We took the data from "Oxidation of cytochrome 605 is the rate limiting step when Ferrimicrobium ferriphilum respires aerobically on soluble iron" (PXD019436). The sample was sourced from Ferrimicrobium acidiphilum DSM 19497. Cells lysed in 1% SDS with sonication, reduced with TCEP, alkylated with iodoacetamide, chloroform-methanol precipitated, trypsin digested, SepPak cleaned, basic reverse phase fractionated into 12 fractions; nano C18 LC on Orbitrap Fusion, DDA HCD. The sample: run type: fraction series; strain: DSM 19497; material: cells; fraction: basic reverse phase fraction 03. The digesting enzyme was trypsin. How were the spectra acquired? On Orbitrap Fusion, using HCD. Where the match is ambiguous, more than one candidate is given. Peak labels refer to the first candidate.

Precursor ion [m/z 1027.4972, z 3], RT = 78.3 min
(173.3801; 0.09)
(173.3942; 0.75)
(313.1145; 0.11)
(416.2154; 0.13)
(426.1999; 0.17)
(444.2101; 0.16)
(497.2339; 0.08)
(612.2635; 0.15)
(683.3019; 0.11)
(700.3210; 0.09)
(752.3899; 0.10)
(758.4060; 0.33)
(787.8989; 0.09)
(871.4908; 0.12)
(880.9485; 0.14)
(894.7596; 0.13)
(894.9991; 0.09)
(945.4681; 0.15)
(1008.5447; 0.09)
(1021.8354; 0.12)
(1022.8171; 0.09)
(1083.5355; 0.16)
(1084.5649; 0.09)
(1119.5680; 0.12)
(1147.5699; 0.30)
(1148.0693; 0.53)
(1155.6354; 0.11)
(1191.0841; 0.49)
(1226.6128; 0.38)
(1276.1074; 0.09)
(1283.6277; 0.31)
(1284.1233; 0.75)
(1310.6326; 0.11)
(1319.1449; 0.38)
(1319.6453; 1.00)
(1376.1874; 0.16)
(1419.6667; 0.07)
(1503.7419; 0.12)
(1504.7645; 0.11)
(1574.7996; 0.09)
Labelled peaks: 758.4060 y(8) | 871.4908 y(9) +L | 1008.5447 y(10) +H | 1155.6354 y(11) +F | 1503.7419 y(15) | 752.3899 y(15)^2+ | 1574.7996 y(16) +A | 787.8989 y(16)^2+ | 880.9485 y(17)^2+ +W | 945.4681 y(18)^2+ +E | 1083.5355 y(20)^2+ +LY | 1147.5699 y(22)^2+ +GA | 1191.0841 y(23)^2+ +S | 1226.6128 y(24)^2+ +A | 1283.6277 y(25)^2+ +N | 1319.1449 y(26)^2+ +A | 444.2101 b(5) | 700.3210 b(8) +ANA | 1310.6326 b(26)^2+ | 313.1145 b(4)-H2O | 426.1999 b(5)-H2O | 497.2339 b(6)-H2O | 612.2635 b(7)-NH3 | 683.3019 b(8)-NH3 | 416.2154 a(5) | 1021.8354 parent-NH3^3+ | 1148.0693 y(22)^2+ 13C | 1284.1233 y(25)^2+ 13C | 1319.6453 y(26)^2+ 13C
Proposed sequence: AN[Deamidated]GSIANASGALYEWAGGYAFHLPTVADAGK (0.98)
Elemental formula: C139H202N36O44; Error: +0.7 ppm; Share of listed intensity explained: 79%; Cleavages seen: 15 of 30; Source protein: Uncharacterized protein (FEAC_09450, A0A0D8FVC6)